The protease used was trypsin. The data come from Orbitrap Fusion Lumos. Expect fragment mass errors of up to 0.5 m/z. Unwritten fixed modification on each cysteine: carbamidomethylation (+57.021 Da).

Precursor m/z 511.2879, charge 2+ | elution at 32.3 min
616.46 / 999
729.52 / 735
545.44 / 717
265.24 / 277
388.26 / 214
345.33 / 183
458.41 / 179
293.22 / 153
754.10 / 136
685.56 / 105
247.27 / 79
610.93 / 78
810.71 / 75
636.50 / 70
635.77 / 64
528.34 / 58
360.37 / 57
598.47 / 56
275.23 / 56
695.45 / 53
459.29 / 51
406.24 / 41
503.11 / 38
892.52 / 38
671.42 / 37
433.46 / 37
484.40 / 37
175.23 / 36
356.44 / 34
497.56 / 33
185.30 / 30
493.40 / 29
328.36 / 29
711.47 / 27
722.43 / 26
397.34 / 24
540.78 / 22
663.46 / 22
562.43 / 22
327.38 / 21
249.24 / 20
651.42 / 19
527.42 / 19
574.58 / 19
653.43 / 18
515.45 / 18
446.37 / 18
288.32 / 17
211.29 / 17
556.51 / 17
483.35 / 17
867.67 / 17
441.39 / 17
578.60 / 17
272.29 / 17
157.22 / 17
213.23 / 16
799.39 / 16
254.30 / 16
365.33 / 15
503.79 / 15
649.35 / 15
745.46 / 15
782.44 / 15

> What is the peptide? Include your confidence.
EYLASIGLR
Estimated probability: 0.99

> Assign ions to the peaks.
m/z 175.23: y1 +R
m/z 345.33: y3 +GL
m/z 458.41: y4 +I
m/z 545.44: y5 +S
m/z 616.46: y6 +A
m/z 729.52: y7 +L
m/z 892.52: y8 +Y
m/z 293.22: b2 +EY
m/z 406.24: b3 +L
m/z 327.38: y3-H2O
m/z 328.36: y3-NH3
m/z 528.34: y5-NH3
m/z 598.47: y6-H2O
m/z 711.47: y7-H2O
m/z 275.23: b2-H2O
m/z 388.26: b3-H2O
m/z 265.24: a2

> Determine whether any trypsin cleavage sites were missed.
None present.

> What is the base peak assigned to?
The signal at m/z 616.46 is annotated y6: the last 6 residues (ASIGLR), charge 1+.

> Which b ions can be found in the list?
b2 and b3.